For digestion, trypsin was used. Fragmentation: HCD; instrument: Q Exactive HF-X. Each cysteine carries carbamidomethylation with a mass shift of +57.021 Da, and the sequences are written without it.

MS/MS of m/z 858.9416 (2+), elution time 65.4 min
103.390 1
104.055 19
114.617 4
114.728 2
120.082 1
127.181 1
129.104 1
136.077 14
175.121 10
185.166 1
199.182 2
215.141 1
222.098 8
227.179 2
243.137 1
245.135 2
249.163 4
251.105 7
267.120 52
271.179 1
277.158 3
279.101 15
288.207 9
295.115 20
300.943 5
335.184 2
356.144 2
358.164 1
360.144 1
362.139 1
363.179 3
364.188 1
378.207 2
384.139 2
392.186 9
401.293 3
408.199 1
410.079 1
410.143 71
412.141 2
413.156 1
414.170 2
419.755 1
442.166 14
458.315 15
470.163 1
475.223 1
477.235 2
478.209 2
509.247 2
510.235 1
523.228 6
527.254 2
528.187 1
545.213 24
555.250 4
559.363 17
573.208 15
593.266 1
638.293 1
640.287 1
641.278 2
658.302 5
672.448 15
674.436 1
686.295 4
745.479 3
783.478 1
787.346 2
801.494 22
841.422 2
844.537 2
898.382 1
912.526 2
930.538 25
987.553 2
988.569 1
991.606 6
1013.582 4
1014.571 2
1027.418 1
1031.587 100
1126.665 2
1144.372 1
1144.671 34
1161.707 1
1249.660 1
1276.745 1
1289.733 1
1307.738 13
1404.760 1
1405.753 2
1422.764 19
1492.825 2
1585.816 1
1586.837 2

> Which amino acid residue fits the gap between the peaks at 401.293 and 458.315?
A gap of 57.022 fits glycine (G), residue mass 57.021.

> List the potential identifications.
MYDYITEELTGILR, 99%

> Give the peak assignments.
y1	175.121
y2	288.207
y3	401.293
y4	458.315
y5	559.363
y6	672.448
y7	801.494
y8	930.538
y9	1031.587
y10	1144.671
y11	1307.738
y12	1422.764
b2	295.115
b3	410.143
b4	573.208
b5	686.295
b6	787.346
y2-NH3	271.179
y7-H2O	783.478
y8-H2O	912.526
y9-H2O	1013.582
y10-H2O	1126.665
y11-H2O	1289.733
y12-H2O	1404.760
b7-H2O	898.382
b8-H2O	1027.418
a2	267.120
a4	545.213
a5	658.302
int IL-CO	199.182
int IT	215.141
int IL	227.179
int EL	243.137
int YI-CO	249.163
int YD-CO	251.105
int YI	277.158
int YD	279.101
int TEE	360.144
int YIT	378.207
int DYI	392.186
int YDY	442.166
int YDYI	555.250
M immonium	104.055
Y immonium	136.077
y12-H2O M+1	1405.753

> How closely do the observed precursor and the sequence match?
The calculated value is m/z 858.9293, and the resulting error is +14.3 ppm.

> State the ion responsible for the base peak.
The ion at m/z 1031.587 is y9, corresponding to the last 9 residues (TEELTGILR), charge 1+.